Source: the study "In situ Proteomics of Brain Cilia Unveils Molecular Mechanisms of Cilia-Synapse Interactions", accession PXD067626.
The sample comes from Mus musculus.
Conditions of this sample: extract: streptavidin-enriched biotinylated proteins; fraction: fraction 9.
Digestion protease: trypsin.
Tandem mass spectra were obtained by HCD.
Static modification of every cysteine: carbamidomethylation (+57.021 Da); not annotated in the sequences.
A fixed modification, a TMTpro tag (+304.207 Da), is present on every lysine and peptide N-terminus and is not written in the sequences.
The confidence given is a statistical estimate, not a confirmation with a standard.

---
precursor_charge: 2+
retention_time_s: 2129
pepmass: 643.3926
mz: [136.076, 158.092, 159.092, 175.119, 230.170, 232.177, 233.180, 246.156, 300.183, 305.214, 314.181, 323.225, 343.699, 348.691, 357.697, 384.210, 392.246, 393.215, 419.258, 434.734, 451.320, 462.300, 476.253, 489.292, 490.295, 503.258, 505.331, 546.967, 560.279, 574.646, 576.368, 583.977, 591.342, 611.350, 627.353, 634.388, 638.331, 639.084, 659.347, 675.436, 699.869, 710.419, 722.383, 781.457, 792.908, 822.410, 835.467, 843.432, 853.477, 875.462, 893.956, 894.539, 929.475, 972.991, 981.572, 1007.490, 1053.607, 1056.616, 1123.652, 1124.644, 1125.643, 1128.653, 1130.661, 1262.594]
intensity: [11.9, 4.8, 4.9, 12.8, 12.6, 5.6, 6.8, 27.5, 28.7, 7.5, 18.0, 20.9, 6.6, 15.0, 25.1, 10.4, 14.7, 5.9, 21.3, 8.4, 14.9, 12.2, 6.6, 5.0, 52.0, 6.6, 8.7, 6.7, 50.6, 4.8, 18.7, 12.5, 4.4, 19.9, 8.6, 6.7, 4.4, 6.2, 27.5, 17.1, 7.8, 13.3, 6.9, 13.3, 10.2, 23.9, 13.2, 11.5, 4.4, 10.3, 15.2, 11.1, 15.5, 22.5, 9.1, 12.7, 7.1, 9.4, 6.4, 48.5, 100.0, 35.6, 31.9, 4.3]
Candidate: SAGAMLK
Estimated confidence: 50%
Peak labels: y1 +K 451.320 | y6 894.539 | b1 +S 392.246 | b4 +AGA 591.342 | b5 +M 722.383 | b6 +L 835.467 | precursor-H2O²⁺ 634.388 | whole tag 305.214